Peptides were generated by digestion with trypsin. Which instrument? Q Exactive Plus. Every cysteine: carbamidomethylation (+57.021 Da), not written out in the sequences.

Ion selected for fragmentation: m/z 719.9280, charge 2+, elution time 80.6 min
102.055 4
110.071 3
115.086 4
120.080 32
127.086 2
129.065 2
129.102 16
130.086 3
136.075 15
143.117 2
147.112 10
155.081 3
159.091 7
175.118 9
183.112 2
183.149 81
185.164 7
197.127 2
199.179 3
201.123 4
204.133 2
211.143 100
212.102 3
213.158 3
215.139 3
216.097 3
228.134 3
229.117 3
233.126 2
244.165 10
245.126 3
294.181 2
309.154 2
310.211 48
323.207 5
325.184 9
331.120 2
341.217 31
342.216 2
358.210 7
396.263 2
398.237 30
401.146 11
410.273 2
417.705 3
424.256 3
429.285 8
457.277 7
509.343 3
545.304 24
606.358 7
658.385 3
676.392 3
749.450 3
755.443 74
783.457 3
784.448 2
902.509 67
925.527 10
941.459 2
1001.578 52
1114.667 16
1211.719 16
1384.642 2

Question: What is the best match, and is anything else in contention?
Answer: GGIPLVFPIFGPPK, 0.99

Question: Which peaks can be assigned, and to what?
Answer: [(211.14, "int. IP"), (183.15, "int. IP-CO"), (755.44, "y7"), (902.51, "y8"), (1001.58, "y9"), (310.21, "int. PLV"), (120.08, "immonium F"), (341.22, "y3"), (398.24, "y4"), (545.30, "y5"), (1211.72, "y11"), (129.10, "y1-H2O"), (1114.67, "y10"), (147.11, "y1"), (244.17, "y2"), (325.18, "b4"), (185.16, "int. LV-CO"), (358.21, "int. FPI"), (457.28, "int. PLVF"), (606.36, "y11^2"), (323.21, "y3-H2O"), (228.13, "b3"), (130.09, "y1-NH3"), (245.13, "int. FP"), (658.39, "y6"), (213.16, "int. LV"), (155.08, "int. GP"), (127.09, "int. GP-CO")]

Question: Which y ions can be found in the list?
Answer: y1, y2, y3, y4, y5, y6, y7, y8, y9, y10 and y11.

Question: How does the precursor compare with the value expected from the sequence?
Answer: Expected m/z 719.9265; deviation +2.1 ppm.